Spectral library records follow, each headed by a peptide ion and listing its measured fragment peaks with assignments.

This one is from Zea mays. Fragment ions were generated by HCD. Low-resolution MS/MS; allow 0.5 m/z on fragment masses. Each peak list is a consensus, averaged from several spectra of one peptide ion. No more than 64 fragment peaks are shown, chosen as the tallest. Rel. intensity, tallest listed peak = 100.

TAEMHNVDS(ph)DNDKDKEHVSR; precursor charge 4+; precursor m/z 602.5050
mz=129.1 int=27.5; mz=145.1 int=100.0 = a2
mz=173.0 int=48.8 = b2; mz=175.1 int=17.3 = y1
mz=186.1 int=12.8; mz=244.2 int=9.6 = y2-H2O
mz=249.6 int=18.2 = y4²⁺; mz=252.1 int=15.3
mz=262.1 int=20.4 = y2; mz=269.1 int=9.8
mz=302.2 int=12.3 = b3; mz=361.2 int=19.7 = y3
mz=378.4 int=23.1 = y6²⁺; mz=398.1 int=13.2
mz=410.1 int=25.0 = y10³⁺; mz=436.0 int=11.9
mz=465.9 int=14.6; mz=470.2 int=16.8
mz=494.3 int=9.9; mz=498.3 int=32.8 = y4
mz=500.0 int=40.5 = y8²⁺; mz=509.6 int=11.4
mz=512.1 int=12.0; mz=530.7 int=13.0
mz=537.8 int=9.9; mz=542.4 int=13.7
mz=544.4 int=15.2; mz=545.2 int=11.2
mz=548.4 int=11.4; mz=552.6 int=11.3
mz=553.6 int=68.1; mz=557.3 int=11.3 = y9²⁺
mz=558.1 int=10.5; mz=563.9 int=22.4
mz=569.3 int=39.1; mz=569.9 int=63.0
mz=573.8 int=28.5; mz=578.3 int=22.8 = parent-H3PO4⁴⁺
mz=593.2 int=11.0; mz=594.0 int=9.9
mz=614.6 int=27.3 = y10²⁺; mz=620.7 int=31.5
mz=626.5 int=85.3; mz=627.3 int=26.9
mz=670.2 int=23.7; mz=697.9 int=17.6
mz=701.4 int=16.9; mz=706.7 int=22.0
mz=707.5 int=45.2; mz=713.2 int=32.3
mz=730.9 int=14.0; mz=733.4 int=9.6
mz=736.9 int=57.0; mz=755.3 int=33.6 = y6 or y12²⁺
mz=755.9 int=15.4; mz=764.1 int=70.8 = y13-H3PO4²⁺
mz=765.3 int=10.4; mz=813.7 int=41.2
mz=814.5 int=10.5; mz=861.7 int=17.3
mz=862.4 int=14.4; mz=870.6 int=80.5 = y7 or y15-H3PO4²⁺
mz=871.5 int=26.7; mz=939.3 int=18.0
Certainty: confident

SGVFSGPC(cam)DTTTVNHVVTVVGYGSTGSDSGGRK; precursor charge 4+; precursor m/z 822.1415
mz=129.2 int=30.7 = y1-H2O; mz=136.1 int=41.0 = imm. Y
mz=199.2 int=25.6; mz=235.2 int=22.7
mz=244.2 int=65.2 = b3; mz=348.2 int=17.6
mz=373.2 int=24.4; mz=474.3 int=18.5
mz=504.5 int=60.7 = y5; mz=505.4 int=20.6 = y5+i
mz=517.4 int=23.0 = b6-H2O; mz=563.4 int=23.1
mz=586.5 int=19.3 = y12²⁺; mz=613.0 int=21.9
mz=615.1 int=35.6 = y13²⁺; mz=635.4 int=17.1
mz=654.5 int=32.4; mz=663.5 int=18.0
mz=664.5 int=33.6 = y14²⁺; mz=688.7 int=28.3
mz=689.5 int=18.4; mz=706.5 int=21.6 = y7
mz=726.7 int=28.2 = y22³⁺; mz=763.4 int=56.4 = y8
mz=764.6 int=34.2; mz=813.8 int=34.3 = y17²⁺
mz=814.6 int=24.3; mz=832.4 int=22.1 = y25³⁺
mz=863.8 int=19.6 = y18²⁺; mz=864.6 int=34.1 = y9
mz=885.7 int=19.6 = y26³⁺; mz=902.6 int=17.9
mz=903.6 int=27.8; mz=912.2 int=18.3
mz=918.2 int=100.0 = y27³⁺; mz=925.6 int=23.8
mz=930.9 int=17.9 = b18²⁺ or y28-H2O³⁺; mz=937.1 int=64.1 = y28³⁺
mz=951.6 int=35.1 = y10; mz=965.9 int=27.8 = y29³⁺
mz=966.6 int=21.4; mz=973.7 int=26.5
mz=974.6 int=32.4; mz=989.3 int=27.0 = y20²⁺
mz=1008.6 int=77.9 = y11; mz=1009.6 int=29.5 = y11+i
mz=1015.2 int=22.7 = y30³⁺; mz=1038.8 int=18.3 = y21²⁺
mz=1074.7 int=22.0; mz=1075.6 int=37.1
mz=1089.3 int=28.4 = y22²⁺; mz=1139.9 int=36.8 = y23²⁺ or b22²⁺
mz=1146.7 int=27.1; mz=1171.6 int=29.7 = y12
mz=1190.4 int=34.2 = y24²⁺; mz=1228.6 int=96.0 = y13
mz=1229.6 int=45.4 = y13+i; mz=1230.6 int=18.0
mz=1247.9 int=33.6 = y25²⁺; mz=1248.8 int=19.2
mz=1327.8 int=64.8 = y14; mz=1328.7 int=32.6 = y14+i
mz=1329.7 int=18.2; mz=1527.8 int=18.0 = y16
Certainty: confident